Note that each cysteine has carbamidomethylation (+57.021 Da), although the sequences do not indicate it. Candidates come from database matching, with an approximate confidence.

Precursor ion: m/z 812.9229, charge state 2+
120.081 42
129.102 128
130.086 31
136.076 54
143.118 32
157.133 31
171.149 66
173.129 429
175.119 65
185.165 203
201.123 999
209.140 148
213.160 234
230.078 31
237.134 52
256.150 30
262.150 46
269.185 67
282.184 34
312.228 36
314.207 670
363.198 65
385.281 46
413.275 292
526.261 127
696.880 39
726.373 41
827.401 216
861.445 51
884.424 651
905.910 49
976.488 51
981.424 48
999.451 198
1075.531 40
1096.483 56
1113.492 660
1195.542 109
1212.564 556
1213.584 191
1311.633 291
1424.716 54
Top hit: TVIVVNDGPGFYTSR
Est. probability: 99%
Modifications: none
Elemental formula: C73H113N19O23
Theoretical neutral mass: 1623.8257 Da
Mass error: +3.4 ppm
Intensity explained: 84%
Cleavages seen: 11 of 14
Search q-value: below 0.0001
Protein: enoyl-CoA hydratase (fadJ, Q1D1F2)
Organism: Myxococcus xanthus
Measured neutral mass: 1623.831 Da
Marked peaks: 175.119 [y1], 262.150 [y2], 363.198 [y3], 526.261 [y4], 827.401 [y7], 884.424 [y8], 999.451 [y9], 1113.492 [y10], 1212.564 [y11], 1311.633 [y12], 1424.716 [y13], 201.123 [b2], 314.207 [b3], 413.275 [b4], 1195.542 [y11-17], 173.129 [a2], 385.281 [a4], 185.165 [VI-28 internal], 213.160 [VI internal], 230.078 [ND internal], 312.228 [VIV internal], 120.081 [Imm-F], 136.076 [Imm-Y]

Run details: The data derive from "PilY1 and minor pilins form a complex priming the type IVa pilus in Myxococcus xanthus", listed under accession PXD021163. The sample under study is from Myxococcus xanthus DK 1622. The protein sample was treated with trypsin for digestion. The mass spectrometer used for acquisition was Q Exactive.